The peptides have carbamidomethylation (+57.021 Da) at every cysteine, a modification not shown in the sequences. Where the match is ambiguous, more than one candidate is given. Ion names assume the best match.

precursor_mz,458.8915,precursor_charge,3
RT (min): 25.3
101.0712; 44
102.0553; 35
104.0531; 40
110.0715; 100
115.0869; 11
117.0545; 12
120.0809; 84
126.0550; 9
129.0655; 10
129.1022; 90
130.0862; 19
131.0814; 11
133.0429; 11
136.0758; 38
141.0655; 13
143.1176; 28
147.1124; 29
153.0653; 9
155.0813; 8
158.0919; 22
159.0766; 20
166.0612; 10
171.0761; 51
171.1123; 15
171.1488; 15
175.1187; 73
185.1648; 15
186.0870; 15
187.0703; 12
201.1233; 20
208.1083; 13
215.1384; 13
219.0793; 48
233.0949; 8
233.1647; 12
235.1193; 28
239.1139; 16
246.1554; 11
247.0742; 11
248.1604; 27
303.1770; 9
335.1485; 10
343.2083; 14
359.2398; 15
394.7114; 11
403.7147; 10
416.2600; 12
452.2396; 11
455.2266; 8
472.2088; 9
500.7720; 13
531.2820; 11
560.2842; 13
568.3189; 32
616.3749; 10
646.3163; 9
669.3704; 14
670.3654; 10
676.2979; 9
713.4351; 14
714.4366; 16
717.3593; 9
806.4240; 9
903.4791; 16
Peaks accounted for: 175.1187 = y1 +R, 246.1554 = y2 +A, 343.2083 = y3 +P, 568.3189 = y5 +PQ, 669.3704 = y6 +T, 806.4240 = y7 +H, 403.7147 = y7++, 903.4791 = y8 +P, 452.2396 = y8++, 500.7720 = y9++ +P, 247.0742 = b2 +DM, 158.0919 = y1-NH3, 394.7114 = y7-H2O++, 219.0793 = a2, 101.0712 = imm Q, 104.0531 = imm M, 110.0715 = imm H
Peptide call: DMQPPHTPQPAR
ID confidence: very strong, 99%
Elemental formula: C58H91N19O18S | Theoretical neutral mass: 1373.6510 Da | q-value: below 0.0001 | Organism: Phaeocystis antarctica | Order not fixed by the main ion series: D1-M2, P8-Q9

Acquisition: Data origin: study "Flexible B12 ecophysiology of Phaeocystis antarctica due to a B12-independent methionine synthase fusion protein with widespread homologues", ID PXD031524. The sample material stems from Phaeocystis antarctica. The proteins had been digested by trypsin. The measurements were made on Q Exactive.